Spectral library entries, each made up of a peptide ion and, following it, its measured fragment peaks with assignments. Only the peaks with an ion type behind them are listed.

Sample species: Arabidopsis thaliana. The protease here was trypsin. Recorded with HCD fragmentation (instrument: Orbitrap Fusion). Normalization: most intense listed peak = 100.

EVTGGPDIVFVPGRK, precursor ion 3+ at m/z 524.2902
120.080|24% "immonium F";
130.086|4% "y(1)-NH3";
131.081|5% "internal-TG-CO";
159.076|8% "internal-TG";
185.165|34% "internal-IV-CO";
201.123|76% "a(2)";
211.109|10% "b(2)-H2O";
212.101|5% "internal-GGP";
213.086|10% "internal-PD";
213.159|12% "internal-IV";
229.118|11% "b(2)";
229.148|9% "y(4)++";
247.145|5% "internal-VF";
270.108|13% "internal-GPD";
312.157|14% "b(3)-H2O";
326.169|7% "internal-PDI";
327.129|14% "internal-GGPD";
360.236|7% "y(3)";
457.289|100% "y(4)";
513.267|11% "a(6)";
541.261|8% "b(6)";
556.358|29% "y(5)";
564.334|10% "y(10)++";
592.844|14% "y(11)++";
621.355|21% "y(12)++";
671.880|19% "y(13)++";
703.426|99% "y(6)";
802.495|61% "y(7)";
915.578|11% "y(8)"
Assignment confidence: 99%

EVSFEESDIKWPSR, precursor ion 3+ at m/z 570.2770
102.055|9% "a(1)";
120.080|59% "immonium F";
175.119|11% "y(1)";
201.123|100% "a(2)";
207.113|82% "internal-SF-CO";
211.108|11% "b(2)-H2O";
229.119|12% "b(2)";
235.108|27% "internal-SF";
241.083|10% "internal-EE-H2O";
242.187|7% "internal-IK";
259.092|9% "internal-EE";
298.141|12% "b(3)-H2O";
359.204|69% "y(3)";
364.151|9% "internal-SFE";
461.155|9% "internal-EESD";
494.768|20% "y(8)++";
545.283|72% "y(4)";
550.281|11% "y(9)-H2O++";
559.289|19% "y(9)++";
559.789|21% "y(9)++ iso1";
614.804|23% "y(10)-H2O++";
623.809|45% "y(10)++";
673.381|39% "y(5)";
697.346|14% "y(11)++";
740.862|22% "y(12)++";
786.462|23% "y(6)";
901.496|14% "y(7)";
988.525|18% "y(8)";
1117.565|13% "y(9)";
1246.605|11% "y(10)"
Assignment confidence: 99%

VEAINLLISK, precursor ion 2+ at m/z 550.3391
102.056|13% "immonium E";
147.115|17% "y(1)";
201.127|87% "a(2)";
229.122|90% "b(2)";
234.146|30% "y(2)";
300.159|29% "b(3)";
341.223|19% "internal-INL";
347.230|20% "y(3)";
412.261|34% "internal-AINL";
460.319|23% "y(4)";
687.449|61% "y(6)";
800.538|42% "y(7)";
871.576|100% "y(8)";
1000.622|31% "y(9)"
Assignment confidence: 99%